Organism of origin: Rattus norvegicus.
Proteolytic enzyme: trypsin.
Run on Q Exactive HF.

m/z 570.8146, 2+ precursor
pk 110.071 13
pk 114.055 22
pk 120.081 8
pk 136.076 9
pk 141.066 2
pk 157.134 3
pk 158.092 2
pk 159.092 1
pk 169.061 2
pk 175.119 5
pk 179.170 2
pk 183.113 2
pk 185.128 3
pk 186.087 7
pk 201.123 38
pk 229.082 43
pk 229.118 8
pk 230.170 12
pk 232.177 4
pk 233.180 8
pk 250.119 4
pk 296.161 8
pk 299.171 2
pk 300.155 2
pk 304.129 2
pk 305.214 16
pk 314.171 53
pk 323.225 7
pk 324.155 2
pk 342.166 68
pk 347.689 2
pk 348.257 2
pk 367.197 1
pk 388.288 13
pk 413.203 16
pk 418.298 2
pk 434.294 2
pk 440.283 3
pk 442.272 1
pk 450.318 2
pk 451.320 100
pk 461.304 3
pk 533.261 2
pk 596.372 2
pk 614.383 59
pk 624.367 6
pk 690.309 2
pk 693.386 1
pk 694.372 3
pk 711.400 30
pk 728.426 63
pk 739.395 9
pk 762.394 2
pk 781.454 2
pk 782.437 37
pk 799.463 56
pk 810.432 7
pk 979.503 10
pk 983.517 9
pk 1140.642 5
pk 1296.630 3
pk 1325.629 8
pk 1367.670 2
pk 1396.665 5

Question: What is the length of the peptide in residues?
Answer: It has 7 residues.

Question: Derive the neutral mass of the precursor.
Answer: It comes to 1139.615 Da, via (m/z − 1.00728) × 2.

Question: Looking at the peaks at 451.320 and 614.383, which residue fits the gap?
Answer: The peaks are 163.063 apart, matching tyrosine (Y) with residue mass 163.063.

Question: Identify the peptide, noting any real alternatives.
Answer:
1) [Acetyl]-ADIANYK[TMTpro] [almost certain, 99%]

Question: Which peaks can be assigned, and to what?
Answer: 114.055 [b1], 136.076 [imm Y], 157.134 [int(IA-CO)], 158.092 [int(AN-CO)], 185.128 [int(IA)], 186.087 [int(AN)], 201.123 [int(DI-CO)], 229.082 [b2], 229.118 [int(DI)], 299.171 [int(IAN)], 300.155 [int(DIA)], 305.214 [intact tag], 314.171 [a3], 324.155 [b3-H2O], 342.166 [b3], 413.203 [b4], 434.294 [y1-NH3], 451.320 [y1], 596.372 [y2-H2O], 614.383 [y2], 690.309 [b6], 711.400 [y3-NH3], 728.426 [y3], 781.454 [y4-H2O], 782.437 [y4-NH3], 799.463 [y4]

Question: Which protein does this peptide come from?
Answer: Leucine zipper protein 1 (Luzp1, Q9ESV1), residues 2 to 8.

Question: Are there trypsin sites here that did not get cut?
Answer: There are none.

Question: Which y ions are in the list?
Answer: y1, y2, y3 and y4.

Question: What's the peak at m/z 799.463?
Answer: At m/z 799.463: y4, corresponding to the last 4 residues (ANYK), charge 1+.